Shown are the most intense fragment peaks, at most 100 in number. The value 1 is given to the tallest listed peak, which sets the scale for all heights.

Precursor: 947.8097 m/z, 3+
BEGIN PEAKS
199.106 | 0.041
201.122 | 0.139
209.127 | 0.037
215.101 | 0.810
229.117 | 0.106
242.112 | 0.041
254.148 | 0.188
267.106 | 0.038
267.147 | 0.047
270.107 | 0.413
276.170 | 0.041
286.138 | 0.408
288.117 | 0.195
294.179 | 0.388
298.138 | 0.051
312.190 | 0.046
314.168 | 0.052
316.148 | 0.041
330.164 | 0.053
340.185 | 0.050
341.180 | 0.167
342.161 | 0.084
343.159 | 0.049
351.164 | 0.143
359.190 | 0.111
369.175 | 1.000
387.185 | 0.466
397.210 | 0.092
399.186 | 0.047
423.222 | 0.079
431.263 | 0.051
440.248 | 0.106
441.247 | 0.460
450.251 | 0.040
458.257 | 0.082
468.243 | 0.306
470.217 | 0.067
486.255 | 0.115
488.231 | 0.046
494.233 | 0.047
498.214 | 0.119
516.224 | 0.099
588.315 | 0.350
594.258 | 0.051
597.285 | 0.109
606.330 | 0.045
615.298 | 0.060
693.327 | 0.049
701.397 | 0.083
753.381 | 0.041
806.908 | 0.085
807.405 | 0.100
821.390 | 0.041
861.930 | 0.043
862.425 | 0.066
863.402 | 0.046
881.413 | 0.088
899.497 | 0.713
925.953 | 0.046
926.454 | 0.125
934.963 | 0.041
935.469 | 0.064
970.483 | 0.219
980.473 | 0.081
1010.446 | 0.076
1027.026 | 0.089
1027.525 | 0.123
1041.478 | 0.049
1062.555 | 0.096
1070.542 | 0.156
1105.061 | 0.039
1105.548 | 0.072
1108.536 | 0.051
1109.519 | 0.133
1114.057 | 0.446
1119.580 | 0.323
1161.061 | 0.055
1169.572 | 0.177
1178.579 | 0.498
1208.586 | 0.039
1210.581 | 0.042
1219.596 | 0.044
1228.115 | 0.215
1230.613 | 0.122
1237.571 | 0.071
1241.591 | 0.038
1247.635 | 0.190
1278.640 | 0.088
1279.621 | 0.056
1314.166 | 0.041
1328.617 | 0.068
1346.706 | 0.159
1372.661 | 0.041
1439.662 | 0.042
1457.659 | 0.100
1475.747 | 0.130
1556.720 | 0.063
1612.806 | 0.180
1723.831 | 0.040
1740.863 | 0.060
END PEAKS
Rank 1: VDATVESSLAQQHEVQGYPTLFFFK
Assignment confidence: high, 99%
PTMs: none; Formula: C131H193N31O40; Explained intensity: 79%; Bond coverage: 21 of 24; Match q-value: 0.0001; Protein match: Protein disulfide-isomerase (TRIADDRAFT_52862, B3RMN2); Residues: 66-90
Ions assigned:
369.175,b4-H2O
215.101,b2
899.497,y7
1178.579,y20 2+
387.185,b4
441.247,y3
1114.057,y19 2+
270.107,int. DAT-H2O
286.138,b3
294.179,y2
588.315,y4
1119.580,y9
468.243,b5-H2O
970.483,y16 2+
1228.115,y21 2+
288.117,int. DAT
1247.635,y10
1612.806,y13
1169.572,y20-H2O 2+
1346.706,y11
1070.542,y18 2+
201.122,int. TV
1475.747,y12
926.454,y15-NH3 2+
1027.525,y17 2+ 13C
1230.613,y10-NH3
486.255,b5
359.190,a4
597.285,b6-H2O
229.117,int. VE
807.405,y13 2+ 13C
1062.555,y8
1027.026,y17 2+
1278.640,y22 2+
881.413,b17-H2O 2+
806.908,y13 2+
701.397,y5
458.257,a5
1105.548,y19-NH3 2+
862.425,y14-NH3 2+
935.469,y15 2+ 13C
1740.863,y14
615.298,b6
330.164,int. TVE
298.138,int. VES-H2O
494.233,int. QHEV
312.190,int. PTL
925.953,y15-H2O 2+
1219.596,y21-NH3 2+
861.930,y14-H2O 2+
199.106,int. PT
934.963,y15 2+
316.148,int. VES
276.170,y2-H2O
450.251,y7 2+
1723.831,y14-NH3
267.106,int. HE

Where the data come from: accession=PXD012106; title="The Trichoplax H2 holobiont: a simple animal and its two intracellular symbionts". Sample source (organism): Trichoplax sp. H2. Metaproteomics of whole Trichoplax H2 animals hosting two intracellular bacterial symbionts. Pooled samples of 10 or 30 individuals were analysed to characterise symbiont physiology. No experimental contrast between conditions is designed. Experimental condition: material: whole animals. Proteins were subjected to digestion with trypsin. Note that the data were acquired on Q Exactive with HCD fragmentation.